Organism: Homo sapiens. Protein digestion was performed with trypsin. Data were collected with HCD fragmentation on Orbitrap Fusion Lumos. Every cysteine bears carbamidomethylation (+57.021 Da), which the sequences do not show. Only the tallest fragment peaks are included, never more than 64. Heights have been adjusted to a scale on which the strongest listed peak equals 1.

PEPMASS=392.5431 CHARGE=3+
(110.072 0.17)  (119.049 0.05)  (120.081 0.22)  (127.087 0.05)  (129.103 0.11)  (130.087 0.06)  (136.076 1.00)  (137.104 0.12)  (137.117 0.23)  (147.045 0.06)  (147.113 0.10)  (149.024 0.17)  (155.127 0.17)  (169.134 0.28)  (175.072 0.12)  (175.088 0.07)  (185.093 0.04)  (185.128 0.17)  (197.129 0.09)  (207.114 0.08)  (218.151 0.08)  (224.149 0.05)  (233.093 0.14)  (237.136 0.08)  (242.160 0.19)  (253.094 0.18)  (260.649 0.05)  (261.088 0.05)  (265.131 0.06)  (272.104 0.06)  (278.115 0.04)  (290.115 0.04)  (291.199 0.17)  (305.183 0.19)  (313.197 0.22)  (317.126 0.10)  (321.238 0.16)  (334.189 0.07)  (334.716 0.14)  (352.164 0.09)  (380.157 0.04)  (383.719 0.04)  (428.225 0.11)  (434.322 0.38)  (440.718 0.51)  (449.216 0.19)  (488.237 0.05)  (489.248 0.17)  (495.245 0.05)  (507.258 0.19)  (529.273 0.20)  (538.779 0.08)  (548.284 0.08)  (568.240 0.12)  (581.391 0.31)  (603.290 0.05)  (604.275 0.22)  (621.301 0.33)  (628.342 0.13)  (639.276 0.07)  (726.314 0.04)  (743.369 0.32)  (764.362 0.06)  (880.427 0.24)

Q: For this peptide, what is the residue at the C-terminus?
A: It is lysine (K).

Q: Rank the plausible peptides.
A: VPVHDVTDASK(+8.01) (prob. 99%)

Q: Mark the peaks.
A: 155.127 y1 +K(+8.01) | 242.160 y2 +S | 313.197 y3 +A | 428.225 y4 +D | 529.273 y5 +T | 628.342 y6 +V | 743.369 y7 +D | 880.427 y8 +H | 440.718 y8++ | 538.779 y10++ +PV | 197.129 b2 +VP | 548.284 b5 +VHD | 137.117 y1-H2O | 224.149 y2-H2O | 169.134 a2 | 334.189 internal PVH | 352.164 internal VHD | 449.216 internal PVHD | 110.072 imm H

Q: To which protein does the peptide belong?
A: Filamin-A (FLNA, P21333), residues 1440 to 1450.

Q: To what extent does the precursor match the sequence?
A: The calculated m/z is 392.5431, so the error is +0.1 ppm.

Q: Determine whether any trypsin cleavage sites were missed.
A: Missed cleavages: none.